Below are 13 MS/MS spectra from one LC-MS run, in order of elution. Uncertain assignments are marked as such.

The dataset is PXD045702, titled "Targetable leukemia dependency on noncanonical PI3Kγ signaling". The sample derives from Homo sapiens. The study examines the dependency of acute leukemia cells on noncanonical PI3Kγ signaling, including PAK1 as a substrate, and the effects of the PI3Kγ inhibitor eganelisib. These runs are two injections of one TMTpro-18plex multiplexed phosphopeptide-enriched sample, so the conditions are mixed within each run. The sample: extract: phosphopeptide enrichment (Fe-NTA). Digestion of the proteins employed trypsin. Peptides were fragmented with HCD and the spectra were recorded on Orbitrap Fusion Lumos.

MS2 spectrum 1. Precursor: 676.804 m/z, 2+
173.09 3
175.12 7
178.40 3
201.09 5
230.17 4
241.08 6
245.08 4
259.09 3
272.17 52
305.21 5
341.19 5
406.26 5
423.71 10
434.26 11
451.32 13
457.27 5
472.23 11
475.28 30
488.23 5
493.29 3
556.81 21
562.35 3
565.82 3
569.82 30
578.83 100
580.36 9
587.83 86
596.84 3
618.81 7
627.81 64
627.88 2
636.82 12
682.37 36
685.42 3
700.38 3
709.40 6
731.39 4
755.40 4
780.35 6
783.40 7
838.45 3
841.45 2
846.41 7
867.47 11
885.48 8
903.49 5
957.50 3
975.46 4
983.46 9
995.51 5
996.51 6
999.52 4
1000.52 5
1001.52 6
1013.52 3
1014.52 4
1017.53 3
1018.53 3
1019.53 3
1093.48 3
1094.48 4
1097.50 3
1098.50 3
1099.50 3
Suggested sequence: (tmtpro)-TS(ph)PIMS(ph)PR
Probability: 99%
Elemental formula: C45[13C]7H92N12[15N]2O21P2S | Monoisotopic mass: 1351.5933 Da | Observed mass: 1351.593 Da
What each peak is:
175.12	y1
272.17	y2
780.35	y6
406.26	b1
783.40	b4
341.19	y3-H3PO4
472.23	y4-H3PO4
682.37	y6-H3PO4
475.28	b2-H3PO4
685.42	b4-H3PO4
983.46	b6-H3PO4
755.40	a4
627.81	parent-H3PO4 2+
305.21	tag ion

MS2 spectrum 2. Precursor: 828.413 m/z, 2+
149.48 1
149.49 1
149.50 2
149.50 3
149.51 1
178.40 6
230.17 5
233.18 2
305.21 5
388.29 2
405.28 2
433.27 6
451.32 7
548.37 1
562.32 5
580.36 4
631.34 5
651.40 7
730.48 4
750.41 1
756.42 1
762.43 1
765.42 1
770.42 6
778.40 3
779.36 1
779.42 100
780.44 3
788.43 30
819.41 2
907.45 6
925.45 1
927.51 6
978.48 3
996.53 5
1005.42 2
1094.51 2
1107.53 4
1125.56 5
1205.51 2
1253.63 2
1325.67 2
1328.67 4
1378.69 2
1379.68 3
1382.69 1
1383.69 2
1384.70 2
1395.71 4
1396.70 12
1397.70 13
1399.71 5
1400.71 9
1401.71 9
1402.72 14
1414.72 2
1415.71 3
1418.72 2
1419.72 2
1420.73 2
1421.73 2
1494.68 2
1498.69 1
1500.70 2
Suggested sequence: (tmtpro)-QES(ph)FEAEK(tmtpro)
Probability: 99%
Elemental formula: C57[13C]14H113N12[15N]4O26P | Monoisotopic mass: 1654.8101 Da | Observed mass: 1654.811 Da
What each peak is:
451.32	y1
580.36	y2
651.40	y3
780.44	y4
927.51	y5
1094.51	y6
433.27	b1
562.32	b2
1005.42	b5
1205.51	b7
762.43	y4-H2O
996.53	y6-H3PO4
631.34	b3-H3PO4
778.40	b4-H3PO4
907.45	b5-H3PO4
978.48	b6-H3PO4
1107.53	b7-H3PO4
405.28	a1
779.42	parent-H3PO4 2+
819.41	parent-H2O 2+
305.21	tag ion

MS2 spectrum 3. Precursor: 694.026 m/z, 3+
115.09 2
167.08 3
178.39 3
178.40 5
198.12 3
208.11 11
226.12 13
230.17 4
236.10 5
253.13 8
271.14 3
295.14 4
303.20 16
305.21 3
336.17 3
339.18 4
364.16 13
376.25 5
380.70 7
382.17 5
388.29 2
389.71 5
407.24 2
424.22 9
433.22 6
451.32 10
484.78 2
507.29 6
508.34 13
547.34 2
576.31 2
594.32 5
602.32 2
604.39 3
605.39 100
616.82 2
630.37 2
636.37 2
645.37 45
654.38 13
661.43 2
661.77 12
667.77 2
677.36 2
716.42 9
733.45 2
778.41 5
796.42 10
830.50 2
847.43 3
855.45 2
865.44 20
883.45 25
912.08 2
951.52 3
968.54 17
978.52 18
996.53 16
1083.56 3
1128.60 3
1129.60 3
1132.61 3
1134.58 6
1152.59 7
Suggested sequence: (tmtpro)-AMSTTSISS(ph)PQPGK(tmtpro)
Probability: 98%
Elemental formula: C73[13C]14H149N18[15N]4O31PS | Monoisotopic mass: 2079.0569 Da | Observed mass: 2079.056 Da
What each peak is:
451.32	y1
508.34	y2
605.39	y3
303.20	y3 2+
733.45	y4
830.50	y5
376.25	b1
507.29	b2
594.32	b3
796.42	b5
883.45	b6
996.53	b7
1083.56	b8
716.42	y4-NH3
407.24	y5-NH3 2+
576.31	b3-H2O
677.36	b4-H2O
778.41	b5-H2O
865.44	b6-H2O
978.52	b7-H2O
1152.59	b9-H3PO4
855.45	a6
968.54	a7
198.12	internal PQ-CO
226.12	internal PQ
305.21	tag ion

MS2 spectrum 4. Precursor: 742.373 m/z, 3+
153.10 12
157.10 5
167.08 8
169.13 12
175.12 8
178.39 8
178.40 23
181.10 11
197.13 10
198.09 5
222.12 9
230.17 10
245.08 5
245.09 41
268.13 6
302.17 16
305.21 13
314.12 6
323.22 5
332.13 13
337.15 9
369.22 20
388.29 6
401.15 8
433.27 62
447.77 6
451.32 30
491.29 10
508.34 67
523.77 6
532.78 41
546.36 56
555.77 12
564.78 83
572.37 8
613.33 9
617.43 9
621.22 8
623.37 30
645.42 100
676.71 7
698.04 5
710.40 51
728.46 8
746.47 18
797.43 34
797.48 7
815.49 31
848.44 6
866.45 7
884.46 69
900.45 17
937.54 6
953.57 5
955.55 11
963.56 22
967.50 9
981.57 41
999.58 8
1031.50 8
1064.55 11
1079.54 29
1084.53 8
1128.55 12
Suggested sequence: (tmtpro)-QLVTS(ph)PSPM(ox)SSSDGK(tmtpro)
Probability: 95%
Elemental formula: C78[13C]14H156N19[15N]4O35PS | Monoisotopic mass: 2224.0944 Da | Observed mass: 2224.097 Da
What each peak is:
451.32	y1
508.34	y2
623.37	y3
710.40	y4
797.43	y5
884.46	y6
1031.50	y7
1128.55	y8
564.78	y8 2+
433.27	b1
546.36	b2
645.42	b3
746.47	b4
866.45	y6-H2O
967.50	y7-CH4SO
1064.55	y8-CH4SO
532.78	y8-CH4SO 2+
555.77	y8-H2O 2+
728.46	b4-H2O
815.49	b5-H3PO4
999.58	b7-H3PO4
1079.54	b7-H2O
617.43	a3
245.09	internal PM(ox)
314.12	internal SPM(ox)-H2O
332.13	internal SPM(ox)
621.22	internal PM(ox)SSSD
305.21	tag ion

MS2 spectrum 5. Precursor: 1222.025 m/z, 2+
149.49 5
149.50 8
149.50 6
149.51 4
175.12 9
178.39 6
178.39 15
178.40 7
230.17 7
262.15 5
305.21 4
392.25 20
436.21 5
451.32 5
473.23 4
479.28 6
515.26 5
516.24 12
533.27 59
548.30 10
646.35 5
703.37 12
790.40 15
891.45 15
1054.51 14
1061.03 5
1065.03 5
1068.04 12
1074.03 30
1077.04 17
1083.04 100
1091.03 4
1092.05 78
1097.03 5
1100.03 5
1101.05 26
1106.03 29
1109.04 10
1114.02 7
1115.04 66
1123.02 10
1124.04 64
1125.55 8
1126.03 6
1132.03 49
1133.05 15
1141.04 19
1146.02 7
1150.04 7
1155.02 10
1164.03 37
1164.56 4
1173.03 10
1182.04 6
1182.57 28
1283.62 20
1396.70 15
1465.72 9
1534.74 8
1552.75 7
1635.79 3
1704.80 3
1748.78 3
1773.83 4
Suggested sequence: (tmtpro)-SSS(ph)M(ox)SS(ph)LTGAYTSGIPSSSR
Probability: 80%
Next best: (tmtpro)-SSS(ph)M(ox)S(ph)SLTGAYTSGIPSSSR (15%)
Positional isomers that this scan does not fully resolve.
Observed mass: 2442.035 Da
What each peak is (first sequence):
175.12	y1
262.15	y2
436.21	y4
533.27	y5
646.35	y6
703.37	y7
790.40	y8
891.45	y9
1054.51	y10
1125.55	y11
1182.57	y12
1283.62	y13
1396.70	y14
392.25	b1
479.28	b2
515.26	y5-H2O
516.24	y5-NH3
1164.56	y12-H2O
1465.72	y15-H3PO4
1552.75	y16-H3PO4
548.30	b3-H3PO4
1173.03	parent-H3PO4 2+
305.21	tag ion

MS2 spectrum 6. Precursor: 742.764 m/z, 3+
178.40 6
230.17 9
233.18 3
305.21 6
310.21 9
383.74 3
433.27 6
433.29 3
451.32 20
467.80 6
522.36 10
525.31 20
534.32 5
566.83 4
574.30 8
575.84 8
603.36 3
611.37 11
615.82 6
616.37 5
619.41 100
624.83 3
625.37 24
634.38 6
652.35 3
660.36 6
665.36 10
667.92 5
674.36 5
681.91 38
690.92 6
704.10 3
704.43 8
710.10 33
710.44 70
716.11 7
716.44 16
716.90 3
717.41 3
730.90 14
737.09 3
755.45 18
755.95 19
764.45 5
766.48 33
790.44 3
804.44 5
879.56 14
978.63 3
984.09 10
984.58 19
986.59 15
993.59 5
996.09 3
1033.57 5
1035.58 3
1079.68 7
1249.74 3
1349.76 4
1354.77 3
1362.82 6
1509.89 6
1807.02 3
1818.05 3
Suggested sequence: (tmtpro)-QK(tmtpro)S(ph)DTVLFPAK(tmtpro)
Probability: 99%
Elemental formula: C80[13C]21H168N17[15N]6O29P | Monoisotopic mass: 2225.2643 Da | Observed mass: 2225.270 Da
What each peak is:
451.32	y1
522.36	y2
619.41	y3
310.21	y3 2+
766.48	y4
383.74	y4 2+
879.56	y5
978.63	y6
1079.68	y7
433.27	b1
433.29	b2 2+
574.30	b4 2+
624.83	b5 2+
674.36	b6 2+
730.90	b7 2+
804.44	b8 2+
467.80	b3-H3PO4 2+
525.31	b4-H3PO4 2+
575.84	b5-H3PO4 2+
615.82	b5-H2O 2+
1249.74	b6-H3PO4
625.37	b6-H3PO4 2+
665.36	b6-H2O 2+
1362.82	b7-H3PO4
681.91	b7-H3PO4 2+
1509.89	b8-H3PO4
755.45	b8-H3PO4 2+
710.10	parent-H3PO4 3+
305.21	tag ion
710.44	parent-H3PO4 3+ isotope
755.95	b8-H3PO4 2+ isotope

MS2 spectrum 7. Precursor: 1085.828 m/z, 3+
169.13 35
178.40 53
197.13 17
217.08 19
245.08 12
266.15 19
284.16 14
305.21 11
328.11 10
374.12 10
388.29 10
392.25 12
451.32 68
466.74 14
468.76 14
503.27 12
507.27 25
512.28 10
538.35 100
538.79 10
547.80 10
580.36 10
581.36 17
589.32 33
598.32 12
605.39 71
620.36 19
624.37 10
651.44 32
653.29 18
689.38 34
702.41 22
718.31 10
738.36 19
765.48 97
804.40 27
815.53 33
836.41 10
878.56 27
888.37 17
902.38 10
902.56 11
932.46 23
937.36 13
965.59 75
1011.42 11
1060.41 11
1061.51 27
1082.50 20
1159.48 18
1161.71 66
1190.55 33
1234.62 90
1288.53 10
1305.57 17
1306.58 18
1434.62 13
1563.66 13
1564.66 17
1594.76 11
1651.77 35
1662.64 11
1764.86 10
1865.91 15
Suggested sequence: (tmtpro)-SDIS(ph)DQEEDEESEGC(cam)PVSINLSK(tmtpro)
Probability: 99%
Elemental formula: C118[13C]14H214N29[15N]4O57PS | Monoisotopic mass: 3254.4671 Da | Observed mass: 3254.462 Da
What each peak is:
451.32	y1
538.35	y2
651.44	y3
765.48	y4
878.56	y5
965.59	y6
1161.71	y8
581.36	y8 2+
392.25	b1
507.27	b2
620.36	b3
902.38	b5
1159.48	b7
1288.53	b8
689.38	b4-H3PO4
804.40	b5-H3PO4
932.46	b6-H3PO4
1061.51	b7-H3PO4
1190.55	b8-H3PO4
1305.57	b9-H3PO4
1434.62	b10-H3PO4
1563.66	b11-H3PO4
169.13	internal PV-CO
197.13	internal PV
217.08	internal ES
245.08	internal ED
266.15	internal PVS-H2O
284.16	internal PVS
374.12	internal EED
624.37	internal PVSINL
305.21	tag ion
1306.58	b9-H3PO4 isotope
1564.66	b11-H3PO4 isotope

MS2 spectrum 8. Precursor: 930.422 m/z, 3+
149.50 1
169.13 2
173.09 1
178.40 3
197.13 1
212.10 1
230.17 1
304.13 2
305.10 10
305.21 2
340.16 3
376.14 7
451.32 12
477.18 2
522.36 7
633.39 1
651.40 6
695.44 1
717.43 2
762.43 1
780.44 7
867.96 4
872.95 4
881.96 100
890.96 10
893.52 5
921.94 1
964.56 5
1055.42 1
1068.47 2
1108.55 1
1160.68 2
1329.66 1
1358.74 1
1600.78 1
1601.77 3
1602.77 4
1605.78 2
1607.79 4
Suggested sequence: (ac)-MMATPNQTAC(cam)NAES(ph)PVALEEAK(tmtpro)
Probability: 95%
Elemental formula: C106[13C]7H187N28[15N]2O43PS3 | Monoisotopic mass: 2788.2444 Da | Observed mass: 2788.244 Da
What each peak is:
451.32	y1
522.36	y2
651.40	y3
780.44	y4
893.52	y5
964.56	y6
1160.68	y8
305.10	b2
376.14	b3
477.18	b4
633.39	y3-H2O
762.43	y4-H2O
1358.74	y10-H3PO4
304.13	internal MAT
340.16	internal PNQ
305.21	tag ion

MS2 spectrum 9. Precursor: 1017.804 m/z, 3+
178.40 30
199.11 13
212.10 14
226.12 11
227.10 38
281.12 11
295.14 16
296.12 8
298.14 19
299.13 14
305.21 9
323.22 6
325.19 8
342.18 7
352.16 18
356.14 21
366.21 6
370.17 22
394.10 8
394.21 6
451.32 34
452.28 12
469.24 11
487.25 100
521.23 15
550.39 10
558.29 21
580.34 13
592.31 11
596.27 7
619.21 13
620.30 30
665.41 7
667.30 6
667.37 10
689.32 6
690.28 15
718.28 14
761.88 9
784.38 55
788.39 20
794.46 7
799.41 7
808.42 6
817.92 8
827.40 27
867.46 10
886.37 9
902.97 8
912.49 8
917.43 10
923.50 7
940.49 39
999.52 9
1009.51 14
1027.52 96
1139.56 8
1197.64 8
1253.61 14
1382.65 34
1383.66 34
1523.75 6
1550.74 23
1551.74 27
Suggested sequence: (tmtpro)-FQSC(cam)LSPEEPAPES(ph)PQVPEAPGGSAV
Probability: 90%
Elemental formula: C123[13C]7H201N30[15N]2O48PS | Monoisotopic mass: 3050.3905 Da | Observed mass: 3050.390 Da
What each peak is:
487.25	y6
558.29	y7
784.38	y9
452.28	b1
580.34	b2
667.37	b3
827.40	b4
940.49	b5
1027.52	b6
1253.61	b8
1382.65	b9
1550.74	b11
469.24	y6-H2O
1009.51	b6-H2O
799.41	a4
912.49	a5
999.52	a6
199.11	internal PE-CO
212.10	internal PGG
226.12	internal PQ
227.10	internal PE
298.14	internal EPA
299.13	internal PGGS
325.19	internal PQV
356.14	internal PEE
370.17	internal PGGSA
394.10	internal PES(ph)
619.21	internal PES(ph)PQ
718.28	internal PES(ph)PQV
305.21	tag ion
1383.66	b9 isotope
1551.74	b11 isotope

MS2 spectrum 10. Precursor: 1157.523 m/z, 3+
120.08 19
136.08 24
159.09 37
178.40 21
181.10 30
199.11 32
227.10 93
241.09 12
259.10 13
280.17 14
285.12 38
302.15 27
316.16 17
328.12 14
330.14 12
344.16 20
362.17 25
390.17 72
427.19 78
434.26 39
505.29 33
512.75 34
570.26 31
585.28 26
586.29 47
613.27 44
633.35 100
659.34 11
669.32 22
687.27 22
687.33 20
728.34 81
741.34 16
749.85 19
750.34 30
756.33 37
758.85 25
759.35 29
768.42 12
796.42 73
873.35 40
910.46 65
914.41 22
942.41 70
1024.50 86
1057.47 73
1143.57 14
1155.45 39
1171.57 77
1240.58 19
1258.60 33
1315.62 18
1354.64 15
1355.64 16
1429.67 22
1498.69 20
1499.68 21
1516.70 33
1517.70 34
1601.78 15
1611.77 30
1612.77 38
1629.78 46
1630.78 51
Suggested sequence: (tmtpro)-EAQYNNFSGNSLPEYPTVPS(ph)YPGSGQWP
Probability: 70%
Next best: (tmtpro)-EAQYNNFSGNSLPEYPTVPSYPGS(ph)GQWP (30%)
Positional isomers that this scan does not fully resolve.
Observed mass: 3469.547 Da
What each peak is (first sequence):
302.15	y2
728.34	y7
1155.45	y10
434.26	b1
505.29	b2
633.35	b3
796.42	b4
910.46	b5
1024.50	b6
1171.57	b7
1258.60	b8
1315.62	b9
1429.67	b10
1516.70	b11
1629.78	b12
613.27	y6-H2O
1057.47	y10-H3PO4
1354.64	y13-H3PO4
1517.70	y14-H3PO4
1240.58	b8-H2O
1498.69	b11-H2O
1499.68	b11-NH3
1611.77	b12-H2O
1612.77	b12-NH3
768.42	a4
1143.57	a7
1601.78	a12
181.10	internal PT-H2O
199.11	internal PT
227.10	internal PE
241.09	internal SGN-H2O
259.10	internal SGN
344.16	internal YPT-H2O
362.17	internal YPT
390.17	internal PEY
427.19	internal PGSGQ
687.33	internal PEYPTV
120.08	imm F
136.08	imm Y
159.09	imm W
1355.64	y13-H3PO4 isotope
1630.78	b12 isotope

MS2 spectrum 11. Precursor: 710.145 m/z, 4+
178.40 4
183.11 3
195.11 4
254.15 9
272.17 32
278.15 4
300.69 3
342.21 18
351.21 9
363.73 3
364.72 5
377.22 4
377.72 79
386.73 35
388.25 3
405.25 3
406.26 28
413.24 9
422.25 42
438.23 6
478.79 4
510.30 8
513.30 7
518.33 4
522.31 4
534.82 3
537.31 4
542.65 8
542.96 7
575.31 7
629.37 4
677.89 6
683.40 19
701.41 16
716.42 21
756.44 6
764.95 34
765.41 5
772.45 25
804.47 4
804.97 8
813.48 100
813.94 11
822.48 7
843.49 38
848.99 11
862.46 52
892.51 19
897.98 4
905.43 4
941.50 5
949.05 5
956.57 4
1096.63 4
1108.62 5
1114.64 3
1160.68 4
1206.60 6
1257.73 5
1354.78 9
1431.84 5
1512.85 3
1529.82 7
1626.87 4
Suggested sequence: (tmtpro)-TPPTAALSAPPPLISTLGGRPVS(ph)PR
Probability: 95%
Elemental formula: C118[13C]7H211N32[15N]2O38P | Monoisotopic mass: 2836.5537 Da | Observed mass: 2836.551 Da
What each peak is:
272.17	y2
905.43	y8
1206.60	y11
1529.82	y14
765.41	y14 2+
1626.87	y15
813.94	y15 2+
542.96	y15 3+
862.46	y16 2+
575.31	y16 3+
897.98	y17 2+
941.50	y18 2+
406.26	b1
701.41	b4
772.45	b5
843.49	b6
956.57	b7
1114.64	b9
537.31	y5-H3PO4
1108.62	y11-H3PO4
1431.84	y14-H3PO4
716.42	y14-H3PO4 2+
764.95	y15-H3PO4 2+
813.48	y16-H3PO4 2+
848.99	y17-H3PO4 2+
892.51	y18-H3PO4 2+
949.05	y19-H3PO4 2+
683.40	b4-H2O
1096.63	b9-H2O
195.11	internal PP
405.25	internal PPPL
438.23	internal PPTAA
518.33	internal PPPLI

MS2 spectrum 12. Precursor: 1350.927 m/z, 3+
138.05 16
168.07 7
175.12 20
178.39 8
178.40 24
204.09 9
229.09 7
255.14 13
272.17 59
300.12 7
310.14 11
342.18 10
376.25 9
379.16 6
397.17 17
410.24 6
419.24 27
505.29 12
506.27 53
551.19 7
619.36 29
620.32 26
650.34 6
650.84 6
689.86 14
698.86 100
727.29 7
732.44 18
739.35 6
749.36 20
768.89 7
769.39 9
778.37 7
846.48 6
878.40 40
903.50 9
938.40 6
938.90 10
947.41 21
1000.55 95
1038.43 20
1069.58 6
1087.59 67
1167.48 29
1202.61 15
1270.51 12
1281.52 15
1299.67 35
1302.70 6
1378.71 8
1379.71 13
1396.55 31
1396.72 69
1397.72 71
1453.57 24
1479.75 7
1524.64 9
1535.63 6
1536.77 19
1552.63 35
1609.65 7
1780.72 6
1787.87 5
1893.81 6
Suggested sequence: (tmtpro)-AEDEEC(cam)ENDGVGGNLLC(cam)SYGT(ph)PPDSPGNLLSFPR
Probability: 98%
Elemental formula: C161[13C]7H258N43[15N]2O65PS2 | Monoisotopic mass: 4049.7621 Da | Observed mass: 4049.759 Da
What each peak is:
175.12	y1
272.17	y2
419.24	y3
506.27	y4
619.36	y5
732.44	y6
846.48	y7
903.50	y8
1000.55	y9
1087.59	y10
1202.61	y11
1299.67	y12
650.34	y12 2+
1396.72	y13
698.86	y13 2+
376.25	b1
505.29	b2
620.32	b3
749.36	b4
878.40	b5
1038.43	b6
1167.48	b7
1281.52	b8
1396.55	b9
1453.57	b10
1552.63	b11
1609.65	b12
1780.72	b14
1893.81	b15
255.14	y2-NH3
1069.58	y10-H2O
1378.71	y13-H2O
689.86	y13-H2O 2+
1479.75	y14-H3PO4
1536.77	y15-H3PO4
768.89	y15-H3PO4 2+
1524.64	a11
229.09	internal GGN
300.12	internal PDS
310.14	internal PPD
342.18	internal GGNL
397.17	internal PPDS
650.84	y12 2+ isotope
769.39	y15-H3PO4 2+ isotope
1397.72	y13 isotope

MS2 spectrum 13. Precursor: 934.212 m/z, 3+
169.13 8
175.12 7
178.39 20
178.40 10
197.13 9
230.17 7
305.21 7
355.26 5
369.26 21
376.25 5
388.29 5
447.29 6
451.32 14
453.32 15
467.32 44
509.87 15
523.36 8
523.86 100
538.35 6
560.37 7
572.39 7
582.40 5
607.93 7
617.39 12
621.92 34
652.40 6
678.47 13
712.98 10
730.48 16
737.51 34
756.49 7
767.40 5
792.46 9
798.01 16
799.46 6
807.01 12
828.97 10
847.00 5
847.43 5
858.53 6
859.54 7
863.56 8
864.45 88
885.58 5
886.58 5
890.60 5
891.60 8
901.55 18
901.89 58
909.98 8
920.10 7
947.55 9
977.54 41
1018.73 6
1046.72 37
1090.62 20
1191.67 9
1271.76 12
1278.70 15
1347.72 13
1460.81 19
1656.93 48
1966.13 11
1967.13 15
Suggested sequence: (tmtpro)-K(tmtpro)PVIPVLS(ph)STILPSTYQIR
Probability: 99%
Elemental formula: C114[13C]14H217N26[15N]4O36P | Monoisotopic mass: 2799.6160 Da | Observed mass: 2799.614 Da
What each peak is:
175.12	y1
767.40	y6
864.45	y7
977.54	y8
1090.62	y9
1191.67	y10
1278.70	y11
737.51	b1
369.26	b1 2+
467.32	b3 2+
1046.72	b4
523.86	b4 2+
572.39	b5 2+
621.92	b6 2+
678.47	b7 2+
847.43	y7-NH3
1347.72	y12-H3PO4
1460.81	y13-H3PO4
1656.93	y15-H3PO4
828.97	y15-H3PO4 2+
1966.13	y18-H3PO4
712.98	b8-H3PO4 2+
756.49	b9-H3PO4 2+
807.01	b10-H3PO4 2+
847.00	b10-H2O 2+
863.56	b11-H3PO4 2+
920.10	b12-H3PO4 2+
1018.73	a4
901.55	parent-H3PO4 3+
169.13	internal PV-CO
197.13	internal PV
305.21	tag ion
1967.13	y18-H3PO4 isotope